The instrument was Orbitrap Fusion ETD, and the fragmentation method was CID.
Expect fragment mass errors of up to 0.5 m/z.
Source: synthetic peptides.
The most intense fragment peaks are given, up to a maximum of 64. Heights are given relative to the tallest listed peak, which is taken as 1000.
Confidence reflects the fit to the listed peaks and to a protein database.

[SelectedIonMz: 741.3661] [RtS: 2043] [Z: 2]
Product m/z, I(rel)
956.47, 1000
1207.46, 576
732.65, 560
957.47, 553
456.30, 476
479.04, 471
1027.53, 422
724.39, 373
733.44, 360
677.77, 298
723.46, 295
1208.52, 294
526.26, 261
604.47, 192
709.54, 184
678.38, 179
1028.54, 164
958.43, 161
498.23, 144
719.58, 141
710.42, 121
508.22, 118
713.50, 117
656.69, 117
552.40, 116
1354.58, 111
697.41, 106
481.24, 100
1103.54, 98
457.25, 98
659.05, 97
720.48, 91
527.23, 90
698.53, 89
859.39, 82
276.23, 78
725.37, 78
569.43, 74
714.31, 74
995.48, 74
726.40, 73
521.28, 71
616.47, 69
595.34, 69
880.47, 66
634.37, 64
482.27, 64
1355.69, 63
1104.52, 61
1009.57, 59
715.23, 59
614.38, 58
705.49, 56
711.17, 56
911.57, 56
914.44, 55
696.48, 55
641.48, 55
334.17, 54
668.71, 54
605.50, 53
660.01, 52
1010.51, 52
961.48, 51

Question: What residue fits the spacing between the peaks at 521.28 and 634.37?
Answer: Peak-to-peak difference 113.09; matches leucine or isoleucine (L/I), residue mass 113.08.

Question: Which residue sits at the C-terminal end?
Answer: Methionine, i.e. M.

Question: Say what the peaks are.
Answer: 276.23 y2-H2O; 479.04 y8++; 498.23 a5; 508.22 b5-H2O; 521.28 y4; 526.26 b5; 527.23 b5 iso1; 552.40 y9++; 634.37 y5; 659.05 b12++; 732.65 precursor-H2O++; 859.39 y7; 956.47 y8; 957.47 y8 iso1; 961.48 b9; 1103.54 y9; 1104.52 y9 iso1

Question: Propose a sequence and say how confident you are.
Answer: YSGAFPPQLRAQM[+15.9949] - high

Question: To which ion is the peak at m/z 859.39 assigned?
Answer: The ion y7 gives the peak at m/z 859.39; it corresponds to the last 7 residues (PQLRAQM), charge 1+.